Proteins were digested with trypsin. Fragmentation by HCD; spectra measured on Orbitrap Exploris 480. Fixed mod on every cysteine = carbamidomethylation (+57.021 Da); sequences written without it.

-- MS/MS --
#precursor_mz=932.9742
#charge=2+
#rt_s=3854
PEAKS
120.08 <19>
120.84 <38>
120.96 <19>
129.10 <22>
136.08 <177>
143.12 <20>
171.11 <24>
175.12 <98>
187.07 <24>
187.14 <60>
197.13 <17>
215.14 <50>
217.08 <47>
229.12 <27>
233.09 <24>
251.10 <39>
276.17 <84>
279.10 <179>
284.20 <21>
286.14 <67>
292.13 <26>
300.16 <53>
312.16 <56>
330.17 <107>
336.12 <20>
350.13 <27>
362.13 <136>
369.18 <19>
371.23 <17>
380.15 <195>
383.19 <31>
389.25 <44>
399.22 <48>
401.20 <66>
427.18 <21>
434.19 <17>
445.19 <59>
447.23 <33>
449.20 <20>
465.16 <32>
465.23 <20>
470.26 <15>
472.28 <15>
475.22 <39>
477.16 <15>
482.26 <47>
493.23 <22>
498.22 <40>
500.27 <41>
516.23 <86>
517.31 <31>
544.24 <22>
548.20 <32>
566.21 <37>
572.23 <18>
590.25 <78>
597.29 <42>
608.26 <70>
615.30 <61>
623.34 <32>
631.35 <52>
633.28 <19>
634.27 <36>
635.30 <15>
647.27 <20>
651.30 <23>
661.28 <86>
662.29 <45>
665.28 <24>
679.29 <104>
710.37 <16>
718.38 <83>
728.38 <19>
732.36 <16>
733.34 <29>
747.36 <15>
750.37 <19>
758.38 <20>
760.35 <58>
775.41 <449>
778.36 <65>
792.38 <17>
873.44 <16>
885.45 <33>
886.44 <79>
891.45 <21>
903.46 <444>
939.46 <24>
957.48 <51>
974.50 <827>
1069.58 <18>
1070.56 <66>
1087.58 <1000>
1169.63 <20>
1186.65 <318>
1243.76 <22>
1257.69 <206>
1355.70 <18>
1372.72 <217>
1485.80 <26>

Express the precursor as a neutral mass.
Result 1863.934 Da; calc: (m/z − 1.00728) × 2.

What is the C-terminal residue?
Arginine, symbol R.

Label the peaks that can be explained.
y1 at 175.12 | y2 at 276.17 | y3 at 389.25 | y4 at 517.31 | y5 at 631.35 | y6 at 718.38 | y7 at 775.41 | y8 at 903.46 | y9 at 974.50 | y10 at 1087.58 | y11 at 1186.65 | y12 at 1257.69 | y13 at 1372.72 | y14 at 1485.80 | b2 at 279.10 | b3 at 380.15 | b4 at 493.23 | b5 at 608.26 | b6 at 679.29 | b7 at 778.36 | b8 at 891.45 | y7-NH3 at 758.38 | y8-H2O at 885.45 | y8-NH3 at 886.44 | y9-NH3 at 957.48 | y10-H2O at 1069.58 | y10-NH3 at 1070.56 | y11-NH3 at 1169.63 | y13-NH3 at 1355.70 | b3-H2O at 362.13 | b4-H2O at 475.22 | b5-H2O at 590.25 | b6-H2O at 661.28 | b7-H2O at 760.35 | b8-H2O at 873.44 | a2 at 251.10 | a4 at 465.23 | a6 at 651.30 | a7 at 750.37 | int AV-CO at 143.12 | int AV at 171.11 | int DA at 187.07 | int TL-CO at 187.14 | int TL-H2O at 197.13 | int TL at 215.14 | int DT at 217.08 | int LD at 229.12 | int AVL at 284.20 | int DAV at 286.14 | int LDA at 300.16 | int DTL-H2O at 312.16 | int DTL at 330.17 | int LDAV at 399.22 | int TLDA at 401.20 | int DTLD at 445.19 | Imm-Y at 136.08

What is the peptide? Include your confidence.
YDTLDAVLAQGSNQITR, probability 0.99

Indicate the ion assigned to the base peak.
Ion y10 is the peak at m/z 1087.58: the last 10 residues (LAQGSNQITR), charge 1+.

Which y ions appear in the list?
y1, y2, y3, y4, y5, y6, y7, y8, y9, y10, y11, y12, y13 and y14.